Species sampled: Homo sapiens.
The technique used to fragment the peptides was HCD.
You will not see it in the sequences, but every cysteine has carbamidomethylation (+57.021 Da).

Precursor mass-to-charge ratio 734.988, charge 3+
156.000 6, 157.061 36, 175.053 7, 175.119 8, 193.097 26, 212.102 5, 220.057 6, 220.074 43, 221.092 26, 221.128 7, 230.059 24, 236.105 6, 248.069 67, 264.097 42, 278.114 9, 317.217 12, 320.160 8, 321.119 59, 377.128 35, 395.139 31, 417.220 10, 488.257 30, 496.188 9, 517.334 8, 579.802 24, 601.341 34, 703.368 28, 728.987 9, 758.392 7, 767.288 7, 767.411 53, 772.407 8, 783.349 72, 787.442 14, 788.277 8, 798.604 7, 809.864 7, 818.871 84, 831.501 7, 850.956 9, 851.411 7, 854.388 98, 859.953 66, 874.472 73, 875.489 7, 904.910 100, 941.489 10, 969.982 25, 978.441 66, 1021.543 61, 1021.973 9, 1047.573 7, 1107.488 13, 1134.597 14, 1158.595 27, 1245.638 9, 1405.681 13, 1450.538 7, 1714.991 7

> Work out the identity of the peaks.
175.12 [y1], 220.07 [a2], 230.06 [b2-H2O], 248.07 [b2], 320.16 [int(FTA)], 377.13 [b3-H2O], 395.14 [b3], 417.22 [y3], 488.26 [y4], 496.19 [b4], 579.80 [y10 2+], 601.34 [y5], 728.99 [precursor-H2O 3+], 783.35 [y13 2+], 787.44 [y7], 809.86 [y14-H2O 2+], 818.87 [y14 2+], 854.39 [y15 2+], 874.47 [y8], 904.91 [y16 2+], 978.44 [y17 2+], 1021.54 [y9], 1021.97 [y18 2+], 1158.60 [y10], 1245.64 [y11], 1405.68 [y12]

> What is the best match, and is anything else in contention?
CSFTAACCSHFSSVLAQNR - 99%

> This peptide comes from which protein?
Ribonuclease inhibitor (RNH1, P13489), residues 323 to 341.

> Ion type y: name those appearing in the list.
y1, y3, y4, y5, y7, y8, y9, y10, y11, y12, y13, y14, y15, y16, y17 and y18.

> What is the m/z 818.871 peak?
The peak at m/z 818.871 is the ion y14 2+, which here means the last 14 residues (ACCSHFSSVLAQNR), charge 2+.

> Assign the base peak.
At m/z 904.910: y16 2+, corresponding to the last 16 residues (TAACCSHFSSVLAQNR), charge 2+.